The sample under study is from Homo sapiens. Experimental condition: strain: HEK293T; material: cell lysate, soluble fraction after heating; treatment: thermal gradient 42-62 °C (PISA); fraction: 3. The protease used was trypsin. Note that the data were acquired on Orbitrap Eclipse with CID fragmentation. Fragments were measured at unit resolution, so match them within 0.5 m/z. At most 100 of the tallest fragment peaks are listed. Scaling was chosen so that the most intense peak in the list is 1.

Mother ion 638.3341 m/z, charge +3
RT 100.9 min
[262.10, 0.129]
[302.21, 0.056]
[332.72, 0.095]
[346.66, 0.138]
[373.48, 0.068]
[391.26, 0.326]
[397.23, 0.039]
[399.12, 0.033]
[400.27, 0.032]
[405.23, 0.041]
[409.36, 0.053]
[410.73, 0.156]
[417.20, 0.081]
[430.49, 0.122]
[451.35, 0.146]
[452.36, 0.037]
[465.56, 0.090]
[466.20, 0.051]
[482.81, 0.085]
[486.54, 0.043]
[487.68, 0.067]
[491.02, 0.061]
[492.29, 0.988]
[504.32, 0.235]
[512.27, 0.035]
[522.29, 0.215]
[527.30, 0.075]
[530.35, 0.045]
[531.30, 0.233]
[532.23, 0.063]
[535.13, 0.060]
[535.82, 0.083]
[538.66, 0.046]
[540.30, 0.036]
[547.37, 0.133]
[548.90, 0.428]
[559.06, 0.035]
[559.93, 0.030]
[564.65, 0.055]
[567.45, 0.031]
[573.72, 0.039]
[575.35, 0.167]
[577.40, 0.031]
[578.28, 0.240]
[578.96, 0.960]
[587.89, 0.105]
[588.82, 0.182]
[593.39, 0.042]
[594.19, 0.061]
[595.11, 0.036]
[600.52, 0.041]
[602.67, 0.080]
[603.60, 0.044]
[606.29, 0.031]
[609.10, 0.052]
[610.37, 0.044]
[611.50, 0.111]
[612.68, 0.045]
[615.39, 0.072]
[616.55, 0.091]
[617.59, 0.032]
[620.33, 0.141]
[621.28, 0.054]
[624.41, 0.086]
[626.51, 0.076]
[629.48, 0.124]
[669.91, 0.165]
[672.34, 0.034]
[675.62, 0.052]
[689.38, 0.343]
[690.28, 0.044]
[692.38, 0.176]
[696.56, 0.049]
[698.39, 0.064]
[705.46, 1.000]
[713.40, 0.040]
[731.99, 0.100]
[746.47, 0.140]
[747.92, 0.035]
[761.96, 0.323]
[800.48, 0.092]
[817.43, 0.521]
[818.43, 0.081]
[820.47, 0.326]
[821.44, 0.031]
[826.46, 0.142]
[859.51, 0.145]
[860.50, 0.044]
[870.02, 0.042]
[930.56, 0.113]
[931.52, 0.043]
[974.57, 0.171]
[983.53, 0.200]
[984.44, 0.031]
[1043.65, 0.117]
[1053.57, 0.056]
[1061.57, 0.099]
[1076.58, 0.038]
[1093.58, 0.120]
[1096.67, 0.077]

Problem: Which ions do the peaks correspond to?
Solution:
- 262.10: y2 +SR
- 391.26: y3 +E
- 504.32: y4 +I
- 575.35: y5 +A
- 689.38: y6 +N
- 817.43: y7 +Q
- 409.36: y7^2
- 930.56: y8 +L
- 1093.58: y9 +Y
- 547.37: y9^2
- 611.50: y10^2 +Q
- 522.29: b2 +(+304.21)-C(+57.02)G
- 692.38: b4 +GI
- 820.47: b5 +Q
- 983.53: b6 +Y
- 492.29: b6^2
- 1096.67: b7 +L
- 548.90: b7^2
- 669.91: b9^2 +QN
- 705.46: b10^2 +A
- 761.96: b11^2 +I
- 826.46: b12^2 +E
- 870.02: b13^2 +S
- 672.34: y6-17
- 690.28: y6 13C
- 818.43: y7 13C
- 821.44: b5 13C
- 931.52: y8 13C
- 984.44: b6 13C

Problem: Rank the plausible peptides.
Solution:
- (+304.21)-C(+57.02)GGIQYLQNAIESR [firm, 99%]